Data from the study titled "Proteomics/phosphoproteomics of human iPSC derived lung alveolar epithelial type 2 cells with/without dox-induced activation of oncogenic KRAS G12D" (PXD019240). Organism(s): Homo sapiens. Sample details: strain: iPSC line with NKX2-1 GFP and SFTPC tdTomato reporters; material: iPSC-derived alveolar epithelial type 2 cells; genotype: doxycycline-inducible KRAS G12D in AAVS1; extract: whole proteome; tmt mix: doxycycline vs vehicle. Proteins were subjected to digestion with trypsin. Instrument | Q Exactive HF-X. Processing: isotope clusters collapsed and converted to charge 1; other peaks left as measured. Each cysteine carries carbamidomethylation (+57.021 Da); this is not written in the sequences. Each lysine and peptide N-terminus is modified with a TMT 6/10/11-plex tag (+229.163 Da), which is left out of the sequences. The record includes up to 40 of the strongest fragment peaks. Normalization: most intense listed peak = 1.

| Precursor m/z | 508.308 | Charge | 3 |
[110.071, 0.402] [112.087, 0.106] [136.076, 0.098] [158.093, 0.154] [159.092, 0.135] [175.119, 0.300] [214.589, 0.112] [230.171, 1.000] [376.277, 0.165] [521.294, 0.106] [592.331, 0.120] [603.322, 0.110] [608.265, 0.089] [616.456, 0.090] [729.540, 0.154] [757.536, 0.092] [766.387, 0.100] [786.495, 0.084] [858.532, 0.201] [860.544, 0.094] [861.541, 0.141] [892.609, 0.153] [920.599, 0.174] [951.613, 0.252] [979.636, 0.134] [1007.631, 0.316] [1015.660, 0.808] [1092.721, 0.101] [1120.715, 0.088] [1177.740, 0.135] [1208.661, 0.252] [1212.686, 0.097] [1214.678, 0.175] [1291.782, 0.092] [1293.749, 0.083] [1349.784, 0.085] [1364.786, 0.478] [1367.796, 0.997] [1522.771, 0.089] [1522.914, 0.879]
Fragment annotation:
| m/z | ion |
|---|---|
| 175.119 | y1 +R |
| 603.322 | y6 |
| 766.387 | y7 +Y |
| 757.536 | b3 +GKL |
| 920.599 | b4 +Y |
| 1007.631 | b5 +S |
| 1120.715 | b6 +L |
| 1177.740 | b7 +G |
| 1291.782 | b8 +N |
| 158.093 | y1-NH3 |
| 616.456 | a2 |
| 729.540 | a3 |
| 892.609 | a4 |
| 979.636 | a5 |
| 1092.721 | a6 |
| 1522.914 | p |
| 112.087 | Imm-R-NH3 |
| 136.076 | Imm-Y |
| 230.171 | tag ion |
Match: GKLYSLGNGR
Confidence: confident
Alternative assignments: -
Mods: only the fixed ones
Bond coverage: 7 of 9
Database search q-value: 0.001
Source protein: 2',3'-cyclic-nucleotide 3'-phosphodiesterase (CNP, P09543)
Observed mass: 1521.902 Da
Residues whose order the peaks leave open: G1-L3